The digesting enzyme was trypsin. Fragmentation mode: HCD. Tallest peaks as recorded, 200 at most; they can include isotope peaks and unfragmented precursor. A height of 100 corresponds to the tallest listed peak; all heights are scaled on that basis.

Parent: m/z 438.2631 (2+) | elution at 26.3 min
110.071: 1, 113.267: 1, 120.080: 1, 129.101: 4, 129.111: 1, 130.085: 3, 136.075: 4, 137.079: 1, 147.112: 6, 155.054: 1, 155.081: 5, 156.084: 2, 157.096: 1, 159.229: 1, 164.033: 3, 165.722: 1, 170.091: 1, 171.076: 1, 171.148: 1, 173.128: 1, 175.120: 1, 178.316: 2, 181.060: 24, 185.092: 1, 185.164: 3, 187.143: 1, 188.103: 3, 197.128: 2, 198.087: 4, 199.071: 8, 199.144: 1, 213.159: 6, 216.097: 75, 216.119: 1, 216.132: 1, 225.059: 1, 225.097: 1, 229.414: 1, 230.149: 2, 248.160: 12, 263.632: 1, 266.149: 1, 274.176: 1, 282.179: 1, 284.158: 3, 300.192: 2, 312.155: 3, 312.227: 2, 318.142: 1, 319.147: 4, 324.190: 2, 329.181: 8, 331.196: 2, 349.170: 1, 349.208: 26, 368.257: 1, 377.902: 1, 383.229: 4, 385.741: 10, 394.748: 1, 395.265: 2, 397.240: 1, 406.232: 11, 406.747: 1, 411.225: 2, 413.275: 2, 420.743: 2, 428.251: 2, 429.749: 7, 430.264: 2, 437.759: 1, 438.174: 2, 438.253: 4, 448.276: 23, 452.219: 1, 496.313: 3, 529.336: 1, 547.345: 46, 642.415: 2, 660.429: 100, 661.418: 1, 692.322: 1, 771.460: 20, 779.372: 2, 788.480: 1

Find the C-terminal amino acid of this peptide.
Lysine, i.e. K.

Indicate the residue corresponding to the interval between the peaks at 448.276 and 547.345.
The gap amounts to 99.069; the matching residue is valine (V) at residue mass 99.068.

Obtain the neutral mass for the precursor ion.
(m/z − 1.00728) × 2 = 874.512 Da.

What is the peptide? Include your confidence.
SQIVVTTK (0.99)

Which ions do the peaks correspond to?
[(147.112, "y1"), (248.160, "y2"), (349.208, "y3"), (448.276, "y4"), (547.345, "y5"), (274.176, "y5^2"), (660.429, "y6"), (788.480, "y7"), (394.748, "y7^2"), (216.097, "b2"), (329.181, "b3"), (428.251, "b4"), (129.101, "y1-18"), (130.085, "y1-17"), (230.149, "y2-18"), (331.196, "y3-18"), (430.264, "y4-18"), (529.336, "y5-18"), (642.415, "y6-18"), (771.460, "y7-17"), (385.741, "y7-18^2"), (198.087, "b2-18"), (199.071, "b2-17"), (312.155, "b3-17"), (411.225, "b4-17"), (188.103, "a2"), (429.749, "p-17^2"), (171.148, "internal VV-28"), (185.164, "internal IV-28"), (199.144, "internal VV"), (213.159, "internal IV"), (282.179, "internal VVT-18"), (300.192, "internal VVT"), (312.227, "internal IVV"), (413.275, "internal IVVT")]

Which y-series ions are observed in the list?
y1, y2, y3, y4, y5, y6 and y7.

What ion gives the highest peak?
That peak, m/z 660.429, is y6: the last 6 residues (IVVTTK), charge 1+.

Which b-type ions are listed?
b2, b3 and b4.